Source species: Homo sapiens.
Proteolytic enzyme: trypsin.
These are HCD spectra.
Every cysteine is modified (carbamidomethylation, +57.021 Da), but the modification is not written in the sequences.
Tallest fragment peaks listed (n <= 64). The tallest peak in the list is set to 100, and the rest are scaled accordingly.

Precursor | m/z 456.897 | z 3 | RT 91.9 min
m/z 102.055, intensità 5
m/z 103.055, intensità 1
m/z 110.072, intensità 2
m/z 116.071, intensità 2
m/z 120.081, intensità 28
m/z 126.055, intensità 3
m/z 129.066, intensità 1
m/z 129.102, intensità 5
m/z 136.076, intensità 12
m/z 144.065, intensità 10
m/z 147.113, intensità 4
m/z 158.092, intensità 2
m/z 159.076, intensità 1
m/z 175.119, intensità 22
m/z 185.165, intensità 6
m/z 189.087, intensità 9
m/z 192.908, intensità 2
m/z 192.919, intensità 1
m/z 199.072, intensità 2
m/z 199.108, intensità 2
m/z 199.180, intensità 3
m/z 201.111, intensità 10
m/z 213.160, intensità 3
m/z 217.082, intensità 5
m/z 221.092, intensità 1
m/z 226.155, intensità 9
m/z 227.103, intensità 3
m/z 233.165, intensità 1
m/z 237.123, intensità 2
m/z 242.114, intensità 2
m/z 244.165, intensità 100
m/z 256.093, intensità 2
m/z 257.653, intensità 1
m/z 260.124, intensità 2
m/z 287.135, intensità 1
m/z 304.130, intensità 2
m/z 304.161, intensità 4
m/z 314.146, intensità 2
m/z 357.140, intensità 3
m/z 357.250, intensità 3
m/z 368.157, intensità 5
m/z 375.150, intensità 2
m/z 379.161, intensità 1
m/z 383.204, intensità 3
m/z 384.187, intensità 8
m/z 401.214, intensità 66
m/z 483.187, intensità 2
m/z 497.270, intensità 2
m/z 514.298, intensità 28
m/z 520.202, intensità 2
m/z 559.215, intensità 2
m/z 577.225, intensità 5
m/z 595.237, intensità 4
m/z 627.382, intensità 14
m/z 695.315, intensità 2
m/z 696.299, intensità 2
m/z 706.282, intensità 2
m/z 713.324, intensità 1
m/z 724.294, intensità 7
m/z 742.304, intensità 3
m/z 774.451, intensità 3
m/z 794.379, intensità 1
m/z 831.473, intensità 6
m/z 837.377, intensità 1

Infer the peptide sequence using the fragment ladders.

For the precursor at m/z 456.897 in charge state 3+, the neutral mass is 1367.669 Da.

y ions: C-terminus first, starting mass water plus a proton (19.018):
y1 175.119: +156.101 = R
y2 304.161: +129.042 = E
y3 401.214: +97.053 = P
y4 514.298: +113.084 = L/I
y5 627.382: +113.084 = L/I
y6 774.451: +147.069 = F
y7 831.473: +57.022 = G
MH+ exceeds the last y ion by 537.20, corresponding to a stretch of undetermined residues

The b ladder begins at 1.007 (a proton) and is read from the N-terminus:
b2 217.082: +216.075 = a gap, perhaps D + T, or E + S
b4 375.150: +158.068 = a gap, perhaps A + S, or G + T
b6 595.237: +220.087 = a gap, perhaps G + Y
b7 742.304: +147.067 = F

Between the cleavages of b 375.150 and y 831.473, by the precursor mass: 163.06 = Y

So far the sequence reads [216.075][158.068]YGFLLPER, with masses in place of the unread parts. L stands for leucine or isoleucine, which have the same mass.

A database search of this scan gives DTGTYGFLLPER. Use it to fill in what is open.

Gap 216.075 -> DT (216.075)
Gap 158.068 -> GT (158.069)
Peptide mass: 1367.672 Da (calculated).

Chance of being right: 0.99
Labelled peaks:
102.055,Imm-E
120.081,Imm-F
136.076,Imm-Y
158.092,y1-NH3
159.076,int(TG)
175.119,y1
189.087,a2
199.072,b2-H2O
199.108,int(PE-CO)
201.111,y3 2+
217.082,b2
221.092,int(YG)
227.103,int(PE)
242.114,int(TGT-H2O)
256.093,b3-H2O
257.653,y4 2+
260.124,int(TGT)
287.135,y2-NH3
304.161,y2
357.140,b4-H2O
368.157,int(YGF)
375.150,b4
379.161,int(GTYG)
383.204,y3-H2O
384.187,y3-NH3
401.214,y3
497.270,y4-NH3
514.298,y4
520.202,b5-H2O
577.225,b6-H2O
595.237,b6
627.382,y5
724.294,b7-H2O
742.304,b7
774.451,y6
831.473,y7
837.377,b8-H2O